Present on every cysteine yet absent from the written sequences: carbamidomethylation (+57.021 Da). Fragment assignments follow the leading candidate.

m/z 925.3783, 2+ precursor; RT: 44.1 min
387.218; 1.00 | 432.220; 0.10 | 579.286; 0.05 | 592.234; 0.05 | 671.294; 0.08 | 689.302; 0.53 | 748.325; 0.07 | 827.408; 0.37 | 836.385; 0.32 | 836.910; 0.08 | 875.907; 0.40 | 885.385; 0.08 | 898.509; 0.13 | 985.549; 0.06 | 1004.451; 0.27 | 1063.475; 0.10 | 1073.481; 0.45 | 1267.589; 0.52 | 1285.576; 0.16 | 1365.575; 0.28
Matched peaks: 432.220 (y6); 689.302 (y8 +PC); 836.385 (y9 +F); 1004.451 (y11 +PA); 1365.575 (y14 +PPS[+79.9663]); 1073.481 (y12-H3PO4); 1267.589 (y14-H3PO4); 387.218 (b3-H3PO4); 748.325 (b6-H3PO4); 1063.475 (b9-H3PO4)
Hits:
#1 RFT[+79.9663]PPS[+79.9663]PAFPCGGGGGK, 90%
Chemical formula: C75H114N22O27P2S
Calculated monoisotopic mass: 1848.7420 Da
Mass error: +0.0 ppm
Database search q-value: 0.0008
From protein: Runt-related transcription factor 3 (RUNX3, Q13761)
Residues: 12-28
Organism: Homo sapiens

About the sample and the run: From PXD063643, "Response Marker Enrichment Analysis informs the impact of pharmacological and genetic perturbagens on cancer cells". Derived from Homo sapiens. Sample details: strain: MV4-11; material: acute myeloid leukaemia cell line cells; health: acute myeloid leukaemia; treatment: cytarabine; dose: 2 µM; time: 6 h; extract: phosphopeptide enrichment (TiO2). Cleaved with trypsin. Note that the instrument was Q Exactive.